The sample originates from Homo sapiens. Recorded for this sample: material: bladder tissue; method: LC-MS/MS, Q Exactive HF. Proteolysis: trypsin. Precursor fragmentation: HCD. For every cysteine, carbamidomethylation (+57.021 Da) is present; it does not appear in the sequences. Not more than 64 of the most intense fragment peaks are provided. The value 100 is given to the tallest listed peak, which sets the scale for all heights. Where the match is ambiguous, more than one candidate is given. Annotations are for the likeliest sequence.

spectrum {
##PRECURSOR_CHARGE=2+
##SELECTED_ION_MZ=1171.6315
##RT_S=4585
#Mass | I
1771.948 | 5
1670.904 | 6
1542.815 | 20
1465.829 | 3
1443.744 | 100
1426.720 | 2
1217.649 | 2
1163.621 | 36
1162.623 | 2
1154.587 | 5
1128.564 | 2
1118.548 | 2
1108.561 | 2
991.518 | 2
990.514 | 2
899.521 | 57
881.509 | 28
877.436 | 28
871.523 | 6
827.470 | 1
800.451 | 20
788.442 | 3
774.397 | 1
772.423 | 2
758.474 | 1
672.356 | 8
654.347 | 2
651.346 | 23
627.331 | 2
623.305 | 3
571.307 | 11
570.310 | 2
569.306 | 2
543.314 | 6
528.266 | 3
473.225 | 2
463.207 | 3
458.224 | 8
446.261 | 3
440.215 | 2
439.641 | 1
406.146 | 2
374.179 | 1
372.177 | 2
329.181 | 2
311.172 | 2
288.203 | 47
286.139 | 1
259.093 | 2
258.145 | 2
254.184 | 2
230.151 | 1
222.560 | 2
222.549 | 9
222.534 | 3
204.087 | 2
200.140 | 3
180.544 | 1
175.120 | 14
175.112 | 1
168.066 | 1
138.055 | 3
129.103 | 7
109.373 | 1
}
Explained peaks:
y1	175.120
y3	463.207
y7	877.436
y8	990.514
y10	1217.649
y12	1443.744
y13	1542.815
y14	1670.904
y15	1771.948
b2	200.140
b3	329.181
b4	458.224
b5	571.307
b6	672.356
b7	800.451
b8	899.521
b13	1465.829
y12-NH3	1426.720
b3-H2O	311.172
b4-H2O	440.215
b6-H2O	654.347
b8-H2O	881.509
a5	543.314
a8	871.523
precursor-H2O 2+	1162.623
internal-TK	230.151
internal-KE	258.145
internal-EE	259.093
internal-EEI	372.177
internal-EEIT	473.225
y8 iso1	991.518
Best candidate: AKEEITKVPENLLPFAVQCR
Confidence: 99%
Mods: only the fixed ones; Molecular formula: C104H172N28O31S; Theoretical neutral mass: 2341.2464 Da; Precursor mass error: +0.9 ppm; Intensity explained: 67%; Cleavages seen: 12 of 19; Neutral mass: 2341.248 Da